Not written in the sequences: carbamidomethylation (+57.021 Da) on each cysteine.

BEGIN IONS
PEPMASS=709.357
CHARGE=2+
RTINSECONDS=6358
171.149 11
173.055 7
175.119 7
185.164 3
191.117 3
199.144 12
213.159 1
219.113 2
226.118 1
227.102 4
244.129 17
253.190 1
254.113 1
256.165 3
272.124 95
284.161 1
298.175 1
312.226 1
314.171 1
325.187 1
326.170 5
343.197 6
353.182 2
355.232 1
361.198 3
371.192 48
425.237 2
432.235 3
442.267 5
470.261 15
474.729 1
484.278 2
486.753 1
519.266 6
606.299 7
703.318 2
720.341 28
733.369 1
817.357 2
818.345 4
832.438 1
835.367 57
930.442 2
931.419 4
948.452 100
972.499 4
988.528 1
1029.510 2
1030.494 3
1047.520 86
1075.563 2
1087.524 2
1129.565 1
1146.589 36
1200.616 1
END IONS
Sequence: DGVVVIDNSSAWR
Confidence: 99%
PTMs: none; Share of listed intensity explained: 94%; Cleavages seen: 11 of 12; Species: Aquifex aeolicus; Order not shown by the fragments: D1-G2
Peak assignments: 171.149 -> internal VV-CO, 173.055 -> b2, 175.119 -> y1, 185.164 -> internal VI-CO, 199.144 -> internal VV, 213.159 -> internal VI, 244.129 -> a3, 254.113 -> b3-H2O, 256.165 -> internal GVV, 272.124 -> b3, 312.226 -> internal VVI, 343.197 -> a4, 353.182 -> b4-H2O, 355.232 -> internal GVVV, 361.198 -> y2, 371.192 -> b4, 432.235 -> y3, 442.267 -> a5, 470.261 -> b5, 474.729 -> y8++, 519.266 -> y4, 606.299 -> y5, 703.318 -> y6-NH3, 720.341 -> y6, 817.357 -> y7-H2O, 818.345 -> y7-NH3, 835.367 -> y7, 930.442 -> y8-H2O, 931.419 -> y8-NH3, 948.452 -> y8, 1029.510 -> y9-H2O, 1030.494 -> y9-NH3, 1047.520 -> y9, 1129.565 -> y10-NH3, 1146.589 -> y10

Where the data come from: The origin of the sample is Aquifex aeolicus. Experimental condition: strain: VF5; material: cells; medium: SME mineral medium with thiosulfate under H2/CO2; time: late exponential phase; extract: total protein extract (5% SDS), S-Trap digestion. Proteolysis: trypsin. Instrument: Q Exactive, HCD.